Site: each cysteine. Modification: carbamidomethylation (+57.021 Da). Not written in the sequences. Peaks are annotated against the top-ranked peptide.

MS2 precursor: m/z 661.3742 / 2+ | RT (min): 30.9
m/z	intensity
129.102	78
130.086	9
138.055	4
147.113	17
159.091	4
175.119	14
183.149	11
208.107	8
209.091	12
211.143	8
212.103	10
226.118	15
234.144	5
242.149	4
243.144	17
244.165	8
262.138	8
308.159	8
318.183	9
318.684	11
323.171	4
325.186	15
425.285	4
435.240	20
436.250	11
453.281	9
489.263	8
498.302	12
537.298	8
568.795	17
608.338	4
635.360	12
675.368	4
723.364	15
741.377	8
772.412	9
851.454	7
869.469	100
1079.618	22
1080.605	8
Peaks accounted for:
147.113,y1 +K
262.138,y2 +D
489.263,y5 +GVA
675.368,y7 +SV
772.412,y8 +P
869.469,y9 +P
435.240,y9^2+
1079.618,y11 +PL
243.144,b2 +KN
453.281,b4 +PL
129.102,y1-H2O
130.086,y1-NH3
851.454,y9-H2O
226.118,b2-NH3
323.171,b3-NH3
436.250,b4-NH3
425.285,a4
183.149,internal-PL-CO
211.143,internal-PL
212.103,internal-NP
325.186,internal-NPL
537.298,internal-PPSVGV
Match: KNPLPPSVGVADK - confident
Mods: none
Molecular formula: C59H100N16O18
Calculated monoisotopic mass: 1320.7402 Da
Error: -4.8 ppm
Share of listed intensity explained: 71%
Protein: SERPINE1 mRNA-binding protein 1 (Serbp1, Q9CY58)
Position in protein: 79-91
Taxon: Mus musculus
Order taken from the database: K1-N2, P3-L4, S7-V8, G9-A11

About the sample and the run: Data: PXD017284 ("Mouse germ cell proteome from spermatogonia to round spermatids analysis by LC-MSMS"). Species sampled: Mus musculus. Sample details: material: male germ cells; fraction: fraction 4. The protease used was trypsin. Acquisition details: instrument Q Exactive HF, fragmentation HCD.